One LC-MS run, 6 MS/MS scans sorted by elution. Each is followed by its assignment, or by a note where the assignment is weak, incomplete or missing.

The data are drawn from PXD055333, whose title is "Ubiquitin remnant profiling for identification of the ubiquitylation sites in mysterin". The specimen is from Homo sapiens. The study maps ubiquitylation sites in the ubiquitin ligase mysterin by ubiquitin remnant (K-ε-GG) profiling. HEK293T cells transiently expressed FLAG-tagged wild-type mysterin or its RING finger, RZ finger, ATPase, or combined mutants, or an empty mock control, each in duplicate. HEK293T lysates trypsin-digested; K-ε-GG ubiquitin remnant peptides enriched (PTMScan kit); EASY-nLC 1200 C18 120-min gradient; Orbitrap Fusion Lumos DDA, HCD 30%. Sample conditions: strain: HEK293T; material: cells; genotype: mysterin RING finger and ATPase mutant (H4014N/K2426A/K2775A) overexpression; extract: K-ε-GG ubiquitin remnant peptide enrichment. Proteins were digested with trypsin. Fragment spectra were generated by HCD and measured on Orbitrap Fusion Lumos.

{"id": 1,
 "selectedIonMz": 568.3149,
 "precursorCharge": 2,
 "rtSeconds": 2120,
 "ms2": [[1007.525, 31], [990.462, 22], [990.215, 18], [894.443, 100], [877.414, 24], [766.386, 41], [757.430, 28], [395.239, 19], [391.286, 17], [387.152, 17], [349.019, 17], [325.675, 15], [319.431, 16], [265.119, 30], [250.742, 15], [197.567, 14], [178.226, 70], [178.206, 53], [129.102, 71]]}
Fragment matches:
- y6, 766.386
- y7-NH3, 877.414
- y7, 894.443
- y8, 1007.525
Top candidate: KIQQNTFTR
Probability correct: 90%
Modifications: none
Mass error: +0.6 ppm
Explained intensity: 32%

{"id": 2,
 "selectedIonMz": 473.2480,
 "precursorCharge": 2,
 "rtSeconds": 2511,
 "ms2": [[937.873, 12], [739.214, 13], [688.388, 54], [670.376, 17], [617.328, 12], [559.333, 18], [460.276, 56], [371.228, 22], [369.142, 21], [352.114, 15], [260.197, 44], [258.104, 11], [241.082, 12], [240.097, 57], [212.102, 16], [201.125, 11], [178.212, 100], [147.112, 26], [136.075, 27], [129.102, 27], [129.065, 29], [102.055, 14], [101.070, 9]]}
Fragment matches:
- Imm-Q, 101.070
- a1, 102.055
- y1-H2O, 129.102
- y1, 147.112
- b2-H2O, 240.097
- b2-NH3, 241.082
- b2, 258.104
- y2, 260.197
- b3-H2O, 369.142
- y3-H2O, 371.228
- y4, 460.276
- y6-H2O, 670.376
- y6, 688.388
Top candidate: EQEVAELK
Probability correct: 90%
Modifications: none
Mass error: -0.0 ppm
Explained intensity: 59%

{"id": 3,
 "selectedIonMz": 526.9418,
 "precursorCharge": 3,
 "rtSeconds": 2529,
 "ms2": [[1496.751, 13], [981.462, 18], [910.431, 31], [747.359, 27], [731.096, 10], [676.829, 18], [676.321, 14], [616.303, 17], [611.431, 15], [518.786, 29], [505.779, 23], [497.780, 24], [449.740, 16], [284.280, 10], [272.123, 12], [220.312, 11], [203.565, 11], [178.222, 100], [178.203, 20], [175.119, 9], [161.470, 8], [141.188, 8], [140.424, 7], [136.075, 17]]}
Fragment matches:
- Imm-Y, 136.075
- y1, 175.119
- int(VGD), 272.123
- y12++, 676.321
- y12++ isotope, 676.829
- y6, 747.359
- y7, 910.431
- y8, 981.462
Top candidate: KVVGDVAYDEAKER
Probability correct: 90%
Modifications: none
Mass error: -0.9 ppm
Explained intensity: 31%
Protein: C-1-tetrahydrofolate synthase, cytoplasmic (MTHFD1, P11586)
Taxon: Homo sapiens

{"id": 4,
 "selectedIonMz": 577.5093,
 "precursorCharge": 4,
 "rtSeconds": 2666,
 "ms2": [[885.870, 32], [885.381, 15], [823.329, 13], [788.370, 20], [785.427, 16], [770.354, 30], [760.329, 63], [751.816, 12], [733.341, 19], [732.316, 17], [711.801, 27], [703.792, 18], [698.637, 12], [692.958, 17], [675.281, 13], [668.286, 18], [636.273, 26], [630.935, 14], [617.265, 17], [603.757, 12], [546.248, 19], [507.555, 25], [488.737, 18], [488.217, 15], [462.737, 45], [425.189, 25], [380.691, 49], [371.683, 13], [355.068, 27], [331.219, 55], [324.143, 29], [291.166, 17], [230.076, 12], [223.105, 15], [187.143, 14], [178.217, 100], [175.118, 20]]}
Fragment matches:
- a2, 187.143
- int(TWH), 425.189
- y7++, 488.737
- y8++, 546.248
- y9++, 603.757
- y15+++, 636.273
- y10++, 668.286
- y11++, 711.801
- y5, 733.341
- y12-NH3++, 751.816
- y12++, 760.329
- b6-H2O, 770.354
- b6, 788.370
- y14++, 885.381
Top candidate: LTWHSYPSEDDDKKDDK(gg)N
Probability correct: 50%
Runners-up: LTWHSYPSEDDDKK(gg)DDKN (35%); LTWHSYPSEDDDK(gg)KDDKN (10%)
The site of the modification is ambiguous.
Protein: Chromobox protein homolog 1 (CBX1, P83916)
Taxon: Homo sapiens

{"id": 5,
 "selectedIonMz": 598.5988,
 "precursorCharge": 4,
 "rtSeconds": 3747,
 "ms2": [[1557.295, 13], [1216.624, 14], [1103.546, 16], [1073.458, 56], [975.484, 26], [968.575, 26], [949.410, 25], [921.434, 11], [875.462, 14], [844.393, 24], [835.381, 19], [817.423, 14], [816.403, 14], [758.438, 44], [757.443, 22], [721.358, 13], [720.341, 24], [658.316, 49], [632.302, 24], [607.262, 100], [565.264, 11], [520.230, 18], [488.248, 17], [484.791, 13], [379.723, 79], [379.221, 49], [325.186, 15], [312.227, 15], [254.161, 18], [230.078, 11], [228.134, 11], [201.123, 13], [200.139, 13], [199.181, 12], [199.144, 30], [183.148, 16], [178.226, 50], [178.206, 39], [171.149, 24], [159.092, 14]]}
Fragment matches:
- a2, 171.149
- b2, 199.144
- b3, 312.227
- y4, 488.248
- y6, 632.302
- y8, 975.484
- y9, 1103.546
- y10, 1216.624
Top candidate: VVIIGAGKPAAVVLQTK(gg)GSPESR
Probability correct: 90%
Modifications: a diglycine remnant of ubiquitin on K17
Mass error: +0.6 ppm
Explained intensity: 16%
Protein: Neutral alpha-glucosidase AB (GANAB, Q14697)
Taxon: Homo sapiens

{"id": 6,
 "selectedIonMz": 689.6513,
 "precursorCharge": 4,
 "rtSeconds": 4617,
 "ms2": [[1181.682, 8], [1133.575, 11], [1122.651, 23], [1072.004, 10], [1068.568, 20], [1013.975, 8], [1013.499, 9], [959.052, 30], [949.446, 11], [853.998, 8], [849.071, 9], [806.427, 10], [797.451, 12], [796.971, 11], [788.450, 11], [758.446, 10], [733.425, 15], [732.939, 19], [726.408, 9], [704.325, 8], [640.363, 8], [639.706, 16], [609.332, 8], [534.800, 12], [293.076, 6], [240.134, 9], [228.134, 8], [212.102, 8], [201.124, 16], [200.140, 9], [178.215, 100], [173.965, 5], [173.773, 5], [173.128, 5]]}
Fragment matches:
- a2, 173.128
- b2, 201.124
- y8++, 534.800
- b7-H2O, 609.332
- y16+++, 639.706
- b8, 726.408
- y12++, 732.939
- y13-NH3++, 788.450
- y13++, 796.971
- y16++, 959.052
- y8, 1068.568
- y9, 1181.682
Top candidate: VTIAQGGVLPNIQAVLLPKK(gg)TESHK
Probability correct: 45%
Runners-up: VTIAQGGVLPNIQAVLLPK(gg)KTESHK (40%); VTIAQGGVLPNIQAVLLPKKTESHK(gg) (5%)
The site of the modification is ambiguous.